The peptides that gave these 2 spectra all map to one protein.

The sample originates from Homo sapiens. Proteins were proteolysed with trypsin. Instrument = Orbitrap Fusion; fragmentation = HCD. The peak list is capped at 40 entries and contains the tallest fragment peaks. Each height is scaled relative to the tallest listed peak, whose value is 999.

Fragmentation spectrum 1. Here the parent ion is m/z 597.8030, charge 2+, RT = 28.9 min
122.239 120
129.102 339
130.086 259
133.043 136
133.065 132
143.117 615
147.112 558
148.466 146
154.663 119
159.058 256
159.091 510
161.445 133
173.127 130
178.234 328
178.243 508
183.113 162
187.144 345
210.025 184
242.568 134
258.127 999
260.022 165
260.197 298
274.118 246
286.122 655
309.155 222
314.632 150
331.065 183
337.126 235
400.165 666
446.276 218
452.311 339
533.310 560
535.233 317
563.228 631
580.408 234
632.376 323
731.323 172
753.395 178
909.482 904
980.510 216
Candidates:
1. (+26)-VC(cam)NYVSWIK, 90%
Peak assignments: 129.102 -> y1-H2O, 130.086 -> y1-NH3, 133.043 -> Imm-C(cam), 147.112 -> y1, 159.091 -> Imm-W, 258.127 -> a2, 260.197 -> y2, 274.118 -> int. SW, 286.122 -> b2, 400.165 -> b3, 446.276 -> y3, 533.310 -> y4, 535.233 -> a4, 563.228 -> b4, 632.376 -> y5, 731.323 -> b6-H2O, 909.482 -> y7

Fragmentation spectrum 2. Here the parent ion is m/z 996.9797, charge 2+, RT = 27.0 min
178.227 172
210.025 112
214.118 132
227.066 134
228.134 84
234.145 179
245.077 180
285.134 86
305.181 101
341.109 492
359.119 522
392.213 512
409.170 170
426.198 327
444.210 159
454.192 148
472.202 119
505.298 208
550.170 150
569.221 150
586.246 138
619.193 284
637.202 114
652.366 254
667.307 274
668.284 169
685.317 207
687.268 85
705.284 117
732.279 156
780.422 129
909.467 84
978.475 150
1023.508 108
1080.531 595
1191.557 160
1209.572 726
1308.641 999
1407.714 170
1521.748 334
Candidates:
1. EDNINVVEGNEQFISASK, 99%
Peak assignments: 214.118 -> int. NV, 227.066 -> b2-H2O, 228.134 -> int. NI, 234.145 -> y2, 245.077 -> b2, 305.181 -> y3, 341.109 -> b3-H2O, 359.119 -> b3, 392.213 -> y4, 444.210 -> a4, 454.192 -> b4-H2O, 472.202 -> b4, 505.298 -> y5, 569.221 -> b5-NH3, 586.246 -> b5, 652.366 -> y6, 667.307 -> b6-H2O, 668.284 -> b6-NH3, 685.317 -> b6, 780.422 -> y7, 909.467 -> y8, 1023.508 -> y9, 1080.531 -> y10, 1191.557 -> y11-H2O, 1209.572 -> y11, 1308.641 -> y12, 1407.714 -> y13, 1521.748 -> y14

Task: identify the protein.
Serine protease 1 (PRSS1, P00760, Bos taurus).

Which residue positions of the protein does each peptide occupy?
EDNINVVEGNEQFISASK (75-92), VCNYVSWIK (232-240).

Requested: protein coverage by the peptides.
Coverage 11% (27/246 residues).